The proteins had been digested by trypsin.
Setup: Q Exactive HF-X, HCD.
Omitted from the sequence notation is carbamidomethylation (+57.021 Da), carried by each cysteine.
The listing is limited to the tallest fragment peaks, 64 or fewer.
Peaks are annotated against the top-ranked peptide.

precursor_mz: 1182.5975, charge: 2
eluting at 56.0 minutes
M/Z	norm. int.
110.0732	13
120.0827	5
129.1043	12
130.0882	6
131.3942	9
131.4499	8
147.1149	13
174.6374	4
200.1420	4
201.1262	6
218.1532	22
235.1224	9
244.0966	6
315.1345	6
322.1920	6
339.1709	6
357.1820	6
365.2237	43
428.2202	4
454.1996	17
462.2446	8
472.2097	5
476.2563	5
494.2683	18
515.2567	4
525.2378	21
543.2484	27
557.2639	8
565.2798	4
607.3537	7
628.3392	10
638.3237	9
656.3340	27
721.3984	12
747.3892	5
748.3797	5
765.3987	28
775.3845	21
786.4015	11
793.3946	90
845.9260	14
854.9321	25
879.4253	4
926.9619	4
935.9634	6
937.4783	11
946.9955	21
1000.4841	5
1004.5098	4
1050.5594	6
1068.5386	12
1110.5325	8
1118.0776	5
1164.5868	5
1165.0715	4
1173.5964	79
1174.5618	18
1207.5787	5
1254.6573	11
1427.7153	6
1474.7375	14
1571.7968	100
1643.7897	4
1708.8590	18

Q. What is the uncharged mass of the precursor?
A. 2363.180 Da [(m/z − 1.00728) × 2].

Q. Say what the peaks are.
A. 110.07 is immonium H | 120.08 is immonium F | 129.10 is y1-H2O | 130.09 is y1-NH3 | 147.11 is y1 | 200.14 is y2-H2O | 201.13 is a2 | 218.15 is y2 | 235.12 is internal HP | 244.10 is internal EN | 315.13 is internal GADA | 322.19 is internal AIH | 339.17 is b4-H2O | 357.18 is b4 | 365.22 is y3 | 454.20 is b5-H2O | 472.21 is b5 | 476.26 is y4-H2O | 494.27 is y4 | 515.26 is a6 | 525.24 is b6-H2O | 543.25 is b6 | 607.35 is y5 | 628.34 is a7 | 638.32 is b7-H2O | 656.33 is b7 | 721.40 is y6 | 765.40 is a8 | 775.38 is b8-H2O | 786.40 is y14 2+ | 793.39 is b8 | 845.93 is y15-H2O 2+ | 854.93 is y15 2+ | 879.43 is b17 2+ | 926.96 is b18-H2O 2+ | 935.96 is b18 2+ | 937.48 is y8 | 947.00 is y17 2+ | 1000.48 is b19 2+ | 1004.51 is y18 2+ | 1050.56 is y9 | 1068.54 is y20 2+ | 1110.53 is b11 | 1118.08 is y21 2+ | 1173.60 is precursor-H2O 2+ | 1254.66 is y11 | 1427.72 is b14 | 1474.74 is y13 | 1571.80 is y14 | 1643.79 is b16 | 1708.86 is y15

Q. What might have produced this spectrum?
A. EVGADAIHPGYGFLSENLEFAK (prob. 0.99)